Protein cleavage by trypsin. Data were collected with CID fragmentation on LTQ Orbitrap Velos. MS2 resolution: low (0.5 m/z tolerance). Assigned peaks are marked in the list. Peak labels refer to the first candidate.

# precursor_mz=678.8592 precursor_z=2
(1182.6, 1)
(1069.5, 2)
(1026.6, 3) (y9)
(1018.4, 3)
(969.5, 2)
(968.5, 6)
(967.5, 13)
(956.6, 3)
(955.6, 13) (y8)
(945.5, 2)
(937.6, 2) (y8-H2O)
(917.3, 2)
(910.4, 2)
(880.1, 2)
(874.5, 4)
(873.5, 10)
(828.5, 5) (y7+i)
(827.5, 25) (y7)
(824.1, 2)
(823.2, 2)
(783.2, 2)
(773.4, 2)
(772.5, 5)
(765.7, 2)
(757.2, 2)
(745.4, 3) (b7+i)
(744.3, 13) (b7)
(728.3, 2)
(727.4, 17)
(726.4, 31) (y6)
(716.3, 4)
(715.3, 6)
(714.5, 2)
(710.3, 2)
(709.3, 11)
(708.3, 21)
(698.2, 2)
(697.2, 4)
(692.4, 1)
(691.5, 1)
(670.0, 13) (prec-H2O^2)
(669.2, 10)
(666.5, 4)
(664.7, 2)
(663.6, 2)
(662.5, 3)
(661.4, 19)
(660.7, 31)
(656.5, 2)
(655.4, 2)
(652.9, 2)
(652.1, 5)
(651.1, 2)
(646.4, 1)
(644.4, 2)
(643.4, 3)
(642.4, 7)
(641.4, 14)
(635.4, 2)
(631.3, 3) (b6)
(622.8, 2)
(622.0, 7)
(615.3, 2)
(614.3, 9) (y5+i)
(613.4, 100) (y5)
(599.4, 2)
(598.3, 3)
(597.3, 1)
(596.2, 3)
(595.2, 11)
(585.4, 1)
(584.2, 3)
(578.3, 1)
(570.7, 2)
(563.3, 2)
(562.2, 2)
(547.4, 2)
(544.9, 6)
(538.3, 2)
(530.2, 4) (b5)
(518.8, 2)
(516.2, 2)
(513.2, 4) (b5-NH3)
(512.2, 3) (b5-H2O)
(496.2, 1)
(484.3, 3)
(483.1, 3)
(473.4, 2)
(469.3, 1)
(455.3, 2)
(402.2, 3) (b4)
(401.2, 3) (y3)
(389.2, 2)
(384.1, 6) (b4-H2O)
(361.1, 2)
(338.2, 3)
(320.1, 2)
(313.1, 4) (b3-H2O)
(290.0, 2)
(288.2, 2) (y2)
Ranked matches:
* ESNAQTIPDILR, 0.99
Mass error: -0.5 ppm
Bond coverage: 7 of 11
Order not shown by the fragments: E1-N3, P8-D9, L11-R12